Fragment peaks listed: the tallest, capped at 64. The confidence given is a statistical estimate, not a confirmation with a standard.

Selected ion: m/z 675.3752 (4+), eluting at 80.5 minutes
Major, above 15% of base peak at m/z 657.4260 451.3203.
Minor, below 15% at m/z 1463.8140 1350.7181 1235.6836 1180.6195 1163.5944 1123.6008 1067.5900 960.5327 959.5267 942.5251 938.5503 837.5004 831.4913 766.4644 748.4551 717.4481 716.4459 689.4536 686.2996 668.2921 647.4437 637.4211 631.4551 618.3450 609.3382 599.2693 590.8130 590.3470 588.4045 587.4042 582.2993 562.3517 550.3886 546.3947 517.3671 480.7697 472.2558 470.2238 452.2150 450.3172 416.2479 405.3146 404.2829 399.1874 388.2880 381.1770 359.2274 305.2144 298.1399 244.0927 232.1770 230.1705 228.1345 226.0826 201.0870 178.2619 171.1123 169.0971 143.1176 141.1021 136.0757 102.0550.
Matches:
1. [TMTpro]-VLAENEYGIGLPAETAESVK[TMTpro] | 99%
Mods: a TMTpro tag on the N-terminus and a TMTpro tag on K20
Chemical formula: C108[13C]14H198N24[15N]4O39
Calculated monoisotopic mass: 2697.4722 Da
Precursor mass error: -0.2 ppm
Explained intensity: 54%
Backbone bonds with an ion: 17 of 19
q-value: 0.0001
Source protein: Titin (Ttn, A2ASS6)
Protein positions: 23814-23833
Neutral mass: 2697.472 Da
Fragment assignments:
imm. E: 102.06
imm. Y: 136.08
internal-PA-CO: 141.10
internal-GI-CO: 143.12
internal-PA: 169.10
internal-GI: 171.11
internal-AE: 201.09
internal-EN-H2O: 226.08
internal-GIG: 228.13
internal-EN: 244.09
internal-PAE: 298.14
cleaved tag: 305.21
internal-PAET: 399.19
b1: 404.28
y1: 451.32
internal-PAETA: 470.22
b2: 517.37
y2: 550.39
b3: 588.40
internal-PAETAE: 599.27
y9-H2O²⁺: 609.34
y9²⁺: 618.35
y3: 637.42
a4: 689.45
b4: 717.45
y4-H2O: 748.46
y4: 766.46
b5: 831.49
y5: 837.50
y6: 938.55
b6-H2O: 942.53
b6: 960.53
y7: 1067.59
b7: 1123.60
b8-NH3: 1163.59
b8: 1180.62
y9: 1235.68
b10: 1350.72
b11: 1463.81

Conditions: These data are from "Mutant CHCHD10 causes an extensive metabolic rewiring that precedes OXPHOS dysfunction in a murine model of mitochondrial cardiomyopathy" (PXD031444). Sample from Mus musculus. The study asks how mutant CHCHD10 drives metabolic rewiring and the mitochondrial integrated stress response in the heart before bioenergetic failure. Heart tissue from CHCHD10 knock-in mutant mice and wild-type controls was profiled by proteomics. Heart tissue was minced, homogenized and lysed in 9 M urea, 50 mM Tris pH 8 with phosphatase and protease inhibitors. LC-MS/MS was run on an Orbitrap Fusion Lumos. The sample: material: heart. The proteins had been digested by trypsin. For these measurements the instrument was Orbitrap Fusion Lumos and fragmentation was done by HCD.